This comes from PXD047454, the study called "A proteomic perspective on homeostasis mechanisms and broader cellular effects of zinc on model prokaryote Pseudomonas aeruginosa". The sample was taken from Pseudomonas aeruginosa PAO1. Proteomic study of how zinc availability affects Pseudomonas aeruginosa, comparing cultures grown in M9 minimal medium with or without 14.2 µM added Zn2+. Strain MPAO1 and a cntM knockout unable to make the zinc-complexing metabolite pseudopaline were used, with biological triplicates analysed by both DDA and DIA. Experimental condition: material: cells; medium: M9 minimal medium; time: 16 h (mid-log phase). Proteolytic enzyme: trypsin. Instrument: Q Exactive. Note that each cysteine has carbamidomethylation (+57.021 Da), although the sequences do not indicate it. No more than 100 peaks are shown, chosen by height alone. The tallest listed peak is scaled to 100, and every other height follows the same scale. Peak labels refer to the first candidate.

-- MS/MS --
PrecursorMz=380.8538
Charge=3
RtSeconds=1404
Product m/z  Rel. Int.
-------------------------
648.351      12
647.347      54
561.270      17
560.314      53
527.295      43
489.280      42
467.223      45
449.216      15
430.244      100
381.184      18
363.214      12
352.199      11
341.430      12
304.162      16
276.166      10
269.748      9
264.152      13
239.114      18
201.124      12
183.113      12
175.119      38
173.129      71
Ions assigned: 175.12 y1, 239.11 b2, 264.15 y5++, 276.17 y2, 352.20 b3, 430.24 y4, 449.22 b4-H2O, 467.22 b4, 527.30 y5
Candidate: HTIDM(ox)PPGTR
Posterior probability: 99%
Chemical formula: C47H77N15O16S; Mass error: +0.2 ppm; Share of listed intensity explained: 46%; Bond coverage: 7 of 9; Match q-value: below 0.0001; From protein: Copper resistance protein A (pcoA, Q9I250); Species: Pseudomonas aeruginosa; Order not shown by the fragments: H1-T2, P7-G8